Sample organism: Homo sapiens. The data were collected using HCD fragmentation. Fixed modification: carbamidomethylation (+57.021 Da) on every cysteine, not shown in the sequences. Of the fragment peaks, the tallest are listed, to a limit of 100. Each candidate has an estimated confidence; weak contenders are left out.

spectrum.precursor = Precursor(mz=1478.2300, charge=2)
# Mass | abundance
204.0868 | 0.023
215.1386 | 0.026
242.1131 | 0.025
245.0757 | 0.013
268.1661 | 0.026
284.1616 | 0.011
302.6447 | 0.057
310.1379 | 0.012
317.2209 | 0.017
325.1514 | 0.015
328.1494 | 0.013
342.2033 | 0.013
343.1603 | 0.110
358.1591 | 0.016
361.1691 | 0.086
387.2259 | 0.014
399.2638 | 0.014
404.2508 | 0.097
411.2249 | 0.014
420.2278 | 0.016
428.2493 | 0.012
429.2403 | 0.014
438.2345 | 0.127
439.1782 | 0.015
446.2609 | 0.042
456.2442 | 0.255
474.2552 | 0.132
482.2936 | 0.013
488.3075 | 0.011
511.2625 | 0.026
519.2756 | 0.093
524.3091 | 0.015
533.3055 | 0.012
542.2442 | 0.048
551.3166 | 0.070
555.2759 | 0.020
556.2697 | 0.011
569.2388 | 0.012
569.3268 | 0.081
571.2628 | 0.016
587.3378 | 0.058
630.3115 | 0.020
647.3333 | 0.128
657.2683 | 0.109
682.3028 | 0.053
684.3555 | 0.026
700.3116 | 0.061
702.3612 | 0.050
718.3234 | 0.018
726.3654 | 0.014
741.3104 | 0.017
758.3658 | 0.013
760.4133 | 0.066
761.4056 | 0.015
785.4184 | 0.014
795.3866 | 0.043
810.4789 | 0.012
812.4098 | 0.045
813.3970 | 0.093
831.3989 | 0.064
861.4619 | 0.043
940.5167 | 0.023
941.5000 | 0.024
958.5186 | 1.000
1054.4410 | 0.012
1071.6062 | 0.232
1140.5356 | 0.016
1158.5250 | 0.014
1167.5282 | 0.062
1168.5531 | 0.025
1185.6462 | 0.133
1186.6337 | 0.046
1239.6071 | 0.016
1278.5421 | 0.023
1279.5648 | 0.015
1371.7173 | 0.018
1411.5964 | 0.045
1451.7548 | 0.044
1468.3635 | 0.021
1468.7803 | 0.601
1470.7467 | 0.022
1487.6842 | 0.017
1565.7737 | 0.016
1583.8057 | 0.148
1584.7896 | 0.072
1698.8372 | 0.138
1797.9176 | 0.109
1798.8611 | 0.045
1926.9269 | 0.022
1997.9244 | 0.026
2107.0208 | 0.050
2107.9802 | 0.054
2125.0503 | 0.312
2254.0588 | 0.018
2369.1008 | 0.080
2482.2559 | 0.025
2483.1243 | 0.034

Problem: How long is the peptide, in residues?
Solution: 27 residues long.

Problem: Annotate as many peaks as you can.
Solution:
317.2209 y3
404.2508 y4
519.2756 y5
647.3333 y6
760.4133 y7
861.4619 y8
958.5186 y9
1071.6062 y10
1185.6462 y11
1371.7173 y12
1468.7803 y13
1583.8057 y14
1698.8372 y15
1797.9176 y16
1926.9269 y17
2125.0503 y19
2254.0588 y20
2369.1008 y21
361.1691 b4
474.2552 b5
587.3378 b6
702.3612 b7
831.3989 b8
1487.6842 b14
1997.9244 b18
387.2259 y4-NH3
630.3115 y6-NH3
940.5167 y9-H2O
941.5000 y9-NH3
1451.7548 y13-NH3
1565.7737 y14-H2O
2107.0208 y19-H2O
2107.9802 y19-NH3
242.1131 b3-H2O
343.1603 b4-H2O
456.2442 b5-H2O
569.3268 b6-H2O
684.3555 b7-H2O
813.3970 b8-H2O
1140.5356 b11-H2O
1239.6071 b12-H2O
446.2609 a5
215.1386 internal TL
245.0757 internal DE
310.1379 internal EPT-H2O
328.1494 internal EPT
342.2033 internal LID
358.1591 internal IDE
511.2625 internal PWNL
542.2442 internal PTEVD
555.2759 internal PTLQD
657.2683 internal PTEVDD

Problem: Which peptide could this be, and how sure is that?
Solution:
1) STATLIDEPTEVDDPWNLPTLQDSGIK - confident